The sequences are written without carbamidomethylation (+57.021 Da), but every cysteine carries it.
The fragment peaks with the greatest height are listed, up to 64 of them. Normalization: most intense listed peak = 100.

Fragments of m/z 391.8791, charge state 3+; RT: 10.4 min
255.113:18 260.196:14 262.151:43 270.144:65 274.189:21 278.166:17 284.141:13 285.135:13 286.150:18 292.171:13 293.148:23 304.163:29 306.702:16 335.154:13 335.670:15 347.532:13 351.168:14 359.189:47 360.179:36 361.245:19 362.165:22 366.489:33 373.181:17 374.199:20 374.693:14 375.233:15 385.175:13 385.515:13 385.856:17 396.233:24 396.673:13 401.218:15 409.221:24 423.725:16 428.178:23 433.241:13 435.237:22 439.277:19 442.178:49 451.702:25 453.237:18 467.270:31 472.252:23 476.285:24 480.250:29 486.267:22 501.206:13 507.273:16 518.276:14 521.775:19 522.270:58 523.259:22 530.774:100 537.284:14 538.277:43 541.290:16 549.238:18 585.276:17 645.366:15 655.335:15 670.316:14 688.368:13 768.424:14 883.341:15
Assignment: LTRDPDTLSR
ID confidence: 99%
Elemental formula: C48H84N16O18
Theoretical neutral mass: 1172.6149 Da
Explained intensity: 23%
Bonds covered: 6 of 9
Protein: Leucine rich repeat variant (MXAN_5812, Q1D074)
Residues: 133-142
Taxon: Myxococcus xanthus
Order not fixed by the main ion series: R3-D4, P5-D6, S9-R10
Assignments:
255.113 18 unknown
260.196 14 unknown
262.151 43 y2
270.144 65 unknown
274.189 21 unknown
278.166 17 unknown
284.141 13 unknown
285.135 13 unknown
286.150 18 unknown
292.171 13 unknown
293.148 23 unknown
304.163 29 unknown
306.702 16 unknown
335.154 13 unknown
335.670 15 unknown
347.532 13 unknown
351.168 14 unknown
359.189 47 unknown
360.179 36 unknown
361.245 19 unknown
362.165 22 unknown
366.489 33 unknown
373.181 17 TRD internal
374.199 20 unknown
374.693 14 unknown
375.233 15 y3
385.175 13 unknown
385.515 13 unknown
385.856 17 unknown
396.233 24 unknown
396.673 13 unknown
401.218 15 unknown
409.221 24 unknown
423.725 16 unknown
428.178 23 unknown
433.241 13 unknown
435.237 22 unknown
439.277 19 unknown
442.178 49 unknown
451.702 25 unknown
453.237 18 unknown
467.270 31 unknown
472.252 23 unknown
476.285 24 y4
480.250 29 y8++
486.267 22 b4
501.206 13 unknown
507.273 16 unknown
518.276 14 unknown
521.775 19 y9-H2O++
522.270 58 y9-NH3++
523.259 22 unknown
530.774 100 y9++
537.284 14 unknown
538.277 43 unknown
541.290 16 unknown
549.238 18 unknown
585.276 17 unknown
645.366 15 unknown
655.335 15 unknown
670.316 14 unknown
688.368 13 y6
768.424 14 unknown
883.341 15 unknown

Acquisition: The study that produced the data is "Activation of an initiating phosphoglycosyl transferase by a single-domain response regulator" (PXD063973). Organism(s): Myxococcus xanthus DK 1622. Sample conditions: strain: DK1622 background; material: cells. The sample was digested using trypsin. Setup: Orbitrap Exploris 480, HCD.